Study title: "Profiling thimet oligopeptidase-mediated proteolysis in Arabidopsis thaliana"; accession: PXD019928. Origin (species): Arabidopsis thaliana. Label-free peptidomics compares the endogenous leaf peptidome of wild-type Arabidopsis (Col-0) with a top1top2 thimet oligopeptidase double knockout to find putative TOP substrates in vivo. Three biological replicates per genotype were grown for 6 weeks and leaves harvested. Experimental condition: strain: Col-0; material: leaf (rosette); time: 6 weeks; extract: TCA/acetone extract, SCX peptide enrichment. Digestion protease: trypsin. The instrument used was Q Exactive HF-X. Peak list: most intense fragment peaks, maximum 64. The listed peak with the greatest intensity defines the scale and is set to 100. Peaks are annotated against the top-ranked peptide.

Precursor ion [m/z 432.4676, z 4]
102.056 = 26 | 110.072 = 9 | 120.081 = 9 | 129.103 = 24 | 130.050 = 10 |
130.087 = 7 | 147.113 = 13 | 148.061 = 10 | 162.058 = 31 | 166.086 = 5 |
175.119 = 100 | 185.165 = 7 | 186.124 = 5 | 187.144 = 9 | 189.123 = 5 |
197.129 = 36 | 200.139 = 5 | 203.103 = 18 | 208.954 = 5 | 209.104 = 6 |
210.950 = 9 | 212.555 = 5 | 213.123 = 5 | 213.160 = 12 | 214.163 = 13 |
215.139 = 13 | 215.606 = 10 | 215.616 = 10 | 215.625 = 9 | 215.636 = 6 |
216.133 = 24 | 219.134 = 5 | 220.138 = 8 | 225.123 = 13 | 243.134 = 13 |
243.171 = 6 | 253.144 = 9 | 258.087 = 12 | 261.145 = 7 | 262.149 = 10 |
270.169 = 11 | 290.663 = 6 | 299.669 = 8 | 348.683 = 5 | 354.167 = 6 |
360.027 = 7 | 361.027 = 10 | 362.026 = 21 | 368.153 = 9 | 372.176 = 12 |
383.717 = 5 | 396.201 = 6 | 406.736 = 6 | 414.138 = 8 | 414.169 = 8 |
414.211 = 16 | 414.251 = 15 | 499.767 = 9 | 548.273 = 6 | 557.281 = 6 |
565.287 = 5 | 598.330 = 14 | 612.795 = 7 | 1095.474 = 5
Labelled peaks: {"147.11": "y(1)", "598.33": "y(5)", "299.67": "y(5)^2", "406.74": "y(7)^2", "499.77": "y(9)^2", "557.28": "y(10)^2", "243.13": "b(2)", "372.18": "b(3)", "129.10": "y(1)-18", "130.09": "y(1)-17", "290.66": "y(5)-18^2", "548.27": "y(10)-18^2", "612.80": "y(11)-18^2", "225.12": "b(2)-18", "354.17": "b(3)-18", "102.06": "a(1)", "215.14": "a(2)", "110.07": "imm H"}
Likeliest peptide: EIELEDGETIHAKDK
Match confidence: 99%
Other candidates: none in contention
Molecular formula: C73H119N19O29; Matched intensity: 26%; Precursor neutral mass: 1725.841 Da; Stretches of unproven order: E1-I2, L4-E5, G7-E8, T9-I10, H11-D14